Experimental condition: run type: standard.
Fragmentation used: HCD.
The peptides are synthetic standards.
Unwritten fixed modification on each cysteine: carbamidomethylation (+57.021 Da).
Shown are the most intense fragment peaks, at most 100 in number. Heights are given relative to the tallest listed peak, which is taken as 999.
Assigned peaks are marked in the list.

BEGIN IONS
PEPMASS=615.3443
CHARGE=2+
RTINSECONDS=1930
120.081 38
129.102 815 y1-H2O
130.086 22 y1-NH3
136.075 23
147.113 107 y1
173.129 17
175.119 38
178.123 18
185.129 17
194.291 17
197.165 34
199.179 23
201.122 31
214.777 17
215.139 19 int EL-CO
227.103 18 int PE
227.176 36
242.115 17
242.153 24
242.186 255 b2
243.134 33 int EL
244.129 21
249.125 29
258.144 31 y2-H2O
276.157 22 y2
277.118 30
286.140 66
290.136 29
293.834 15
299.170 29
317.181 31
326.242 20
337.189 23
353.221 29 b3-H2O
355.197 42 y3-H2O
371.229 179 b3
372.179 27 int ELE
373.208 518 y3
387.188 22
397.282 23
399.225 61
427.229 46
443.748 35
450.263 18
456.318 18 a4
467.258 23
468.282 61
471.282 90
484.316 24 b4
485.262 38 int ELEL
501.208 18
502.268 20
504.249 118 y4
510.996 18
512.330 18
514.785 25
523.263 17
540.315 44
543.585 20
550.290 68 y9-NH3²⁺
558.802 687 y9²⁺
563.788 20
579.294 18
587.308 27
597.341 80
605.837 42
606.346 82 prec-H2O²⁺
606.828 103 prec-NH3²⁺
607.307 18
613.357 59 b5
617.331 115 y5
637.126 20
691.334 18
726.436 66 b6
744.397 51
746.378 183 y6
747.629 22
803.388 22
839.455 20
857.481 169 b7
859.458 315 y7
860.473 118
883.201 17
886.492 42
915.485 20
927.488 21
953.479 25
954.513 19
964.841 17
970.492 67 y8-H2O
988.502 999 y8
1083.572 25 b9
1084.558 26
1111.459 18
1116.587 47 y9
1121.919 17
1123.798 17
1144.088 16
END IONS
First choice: IKELELMPEK (99%)
Mods: none
Formula: C55H96N12O17S
Calculated monoisotopic mass: 1228.6737 Da
Matched intensity: 73%
Cleavages seen: 9 of 9
Residues whose order the peaks leave open: none